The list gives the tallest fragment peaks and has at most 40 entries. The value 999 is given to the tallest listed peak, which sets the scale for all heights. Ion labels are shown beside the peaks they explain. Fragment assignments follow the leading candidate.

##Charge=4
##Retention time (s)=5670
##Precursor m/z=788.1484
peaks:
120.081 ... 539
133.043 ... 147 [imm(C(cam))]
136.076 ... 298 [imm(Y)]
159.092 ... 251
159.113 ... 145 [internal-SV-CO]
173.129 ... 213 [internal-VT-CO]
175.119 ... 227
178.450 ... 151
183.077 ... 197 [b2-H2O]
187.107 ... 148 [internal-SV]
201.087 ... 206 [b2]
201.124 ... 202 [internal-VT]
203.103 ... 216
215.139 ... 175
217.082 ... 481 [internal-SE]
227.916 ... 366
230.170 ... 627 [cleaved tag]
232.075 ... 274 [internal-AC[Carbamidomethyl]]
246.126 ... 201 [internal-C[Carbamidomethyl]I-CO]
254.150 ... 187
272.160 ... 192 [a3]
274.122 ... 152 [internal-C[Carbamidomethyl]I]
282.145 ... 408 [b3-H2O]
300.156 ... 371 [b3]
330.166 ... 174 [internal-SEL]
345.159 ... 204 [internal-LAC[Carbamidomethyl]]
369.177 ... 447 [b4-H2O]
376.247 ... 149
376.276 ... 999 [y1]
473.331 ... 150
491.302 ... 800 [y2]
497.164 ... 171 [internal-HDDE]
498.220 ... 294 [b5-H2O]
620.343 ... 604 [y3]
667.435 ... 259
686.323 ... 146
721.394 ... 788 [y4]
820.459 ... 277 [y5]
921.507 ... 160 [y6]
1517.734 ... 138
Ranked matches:
  [Acetyl]-ASVSELAC[Carbamidomethyl]IYSALILHDDEVTVTEDK[TMT6plex], 90%
Modified residues: acetylation on the N-terminus, carbamidomethylation on C8 and a TMT 6/10/11-plex tag on K26; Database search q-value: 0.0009; Protein: Large ribosomal subunit protein P1 (RPLP1, P05386); Position in protein: 2-27; Species: Homo sapiens

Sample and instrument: Sample source (organism): Homo sapiens. Sample details: strain: HEK293; material: cell lysate; treatment: anti-myc co-immunoprecipitation (PMP22 bait); extract: anti-myc immunoprecipitate; method: TMT 6-plex, MudPIT LC-MS/MS. The enzyme used for digestion was trypsin. Frag. method: HCD.